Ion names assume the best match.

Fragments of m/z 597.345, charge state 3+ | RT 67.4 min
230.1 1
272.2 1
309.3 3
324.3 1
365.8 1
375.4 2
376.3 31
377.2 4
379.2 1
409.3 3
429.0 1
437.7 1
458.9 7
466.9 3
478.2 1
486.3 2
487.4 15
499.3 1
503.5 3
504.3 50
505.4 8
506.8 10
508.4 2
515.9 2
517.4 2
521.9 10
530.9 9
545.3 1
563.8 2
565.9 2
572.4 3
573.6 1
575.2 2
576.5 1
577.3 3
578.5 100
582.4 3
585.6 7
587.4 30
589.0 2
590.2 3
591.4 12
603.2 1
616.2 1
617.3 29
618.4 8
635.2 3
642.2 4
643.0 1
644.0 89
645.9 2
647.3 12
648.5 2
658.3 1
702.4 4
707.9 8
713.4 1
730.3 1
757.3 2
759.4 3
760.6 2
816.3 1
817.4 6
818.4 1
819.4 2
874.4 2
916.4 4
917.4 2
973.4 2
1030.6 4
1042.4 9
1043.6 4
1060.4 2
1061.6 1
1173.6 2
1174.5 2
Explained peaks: 376.3 = y1 | 504.3 = y2 | 617.3 = y3 | 309.3 = y3 2+ | 702.4 = b5 | 916.4 = b7 | 458.9 = b7 2+ | 973.4 = b8 | 1060.4 = b9 | 530.9 = b9 2+ | 1173.6 = b10 | 587.4 = b10 2+ | 644.0 = b11 2+ | 707.9 = b12 2+ | 486.3 = y2-H2O | 521.9 = b9-H2O 2+ | 578.5 = b10-H2O 2+ | 487.4 = b8 2+ or y7 2+ | 591.4 = prec-H2O 3+ | 377.2 = y1 13C | 505.4 = y2 13C | 618.4 = y3 13C | 917.4 = b7 13C | 1061.6 = b9 13C | 1174.5 = b10 13C
Call: [+229.1629]-NGAMVDVGSLLQK[+229.1629], probability 99%
Modified residues: a TMT 6/10/11-plex tag on the N-terminus and a TMT 6/10/11-plex tag on K13; Monoisotopic mass: 1789.0173 Da; Intensity explained: 77%; Cleavages seen: 7 of 12; Source protein: Cell division cycle and apoptosis regulator protein 1 (CCAR1, Q8IX12); Taxon: Homo sapiens; Precursor neutral mass: 1789.013 Da; Specificity: one end was not made by the enzyme; Order not fixed by the main ion series: N1-V5, D6-V7

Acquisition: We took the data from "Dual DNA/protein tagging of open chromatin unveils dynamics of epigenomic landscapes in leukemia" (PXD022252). The sample is from Homo sapiens. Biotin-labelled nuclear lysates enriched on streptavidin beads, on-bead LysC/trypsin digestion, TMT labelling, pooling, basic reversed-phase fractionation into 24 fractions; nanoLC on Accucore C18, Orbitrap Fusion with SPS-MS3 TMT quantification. Experimental condition: material: nuclear lysate; extract: streptavidin enrichment of biotin-tagged chromatin proteins. The digesting enzyme was trypsin. Which instrument and fragmentation? LTQ Orbitrap and CID. Expect fragment mass errors of up to 0.5 m/z.